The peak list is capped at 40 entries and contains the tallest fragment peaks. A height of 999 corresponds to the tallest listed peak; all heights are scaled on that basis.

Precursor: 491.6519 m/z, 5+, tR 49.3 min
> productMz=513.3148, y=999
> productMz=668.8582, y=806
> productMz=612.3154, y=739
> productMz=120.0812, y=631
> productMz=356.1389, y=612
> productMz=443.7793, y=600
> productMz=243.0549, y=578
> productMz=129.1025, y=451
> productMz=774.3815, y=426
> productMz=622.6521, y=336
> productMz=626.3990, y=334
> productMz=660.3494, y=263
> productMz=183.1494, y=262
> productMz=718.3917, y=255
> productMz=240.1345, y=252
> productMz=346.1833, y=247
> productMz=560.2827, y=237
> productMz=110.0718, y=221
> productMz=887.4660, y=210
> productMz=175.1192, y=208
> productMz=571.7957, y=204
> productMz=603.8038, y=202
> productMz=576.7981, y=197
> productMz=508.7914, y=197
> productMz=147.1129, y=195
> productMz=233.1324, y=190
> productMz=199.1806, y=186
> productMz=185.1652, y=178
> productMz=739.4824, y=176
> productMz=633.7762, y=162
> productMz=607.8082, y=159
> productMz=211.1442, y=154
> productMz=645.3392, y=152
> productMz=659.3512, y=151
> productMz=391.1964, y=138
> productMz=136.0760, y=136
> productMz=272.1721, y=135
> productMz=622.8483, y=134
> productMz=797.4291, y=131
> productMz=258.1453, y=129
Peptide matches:
* FKDPNC[Carbamidomethyl]VGTVLASRPHTLDGRN, 90%
Elemental formula: C104H168N34O33S; Calculated monoisotopic mass: 2453.2234 Da; Bonds covered: 7 of 21; Order not shown by the fragments: F1-D3, P4-V7, G8-T9, S13-D19, G20-N22
Peak identities:
110.0718 → Imm-H
120.0812 → Imm-F
240.1345 → internal VGT-H2O
258.1453 → internal VGT
346.1833 → y3
391.1964 → b3
576.7981 → y10^2
603.8038 → y11-NH3^2
612.3154 → y11^2
660.3494 → y12-NH3^2
668.8582 → y12^2
718.3917 → y13^2
797.4291 → y15^2

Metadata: The specimen is from Homo sapiens. The study tests whether extracting human tissue proteins with Triton X-100/TBS buffer, enriching low-abundance proteins with ProteoMiner and fractionating peptides helps find 'missing proteins' not yet confirmed by mass spectrometry. Bladder, colon, kidney and liver tissues were each analysed as many peptide fractions. Candidates were then checked by PRM. The sample: material: bladder tissue; method: LC-MS/MS, Q Exactive HF. Ion dissociation was performed by HCD.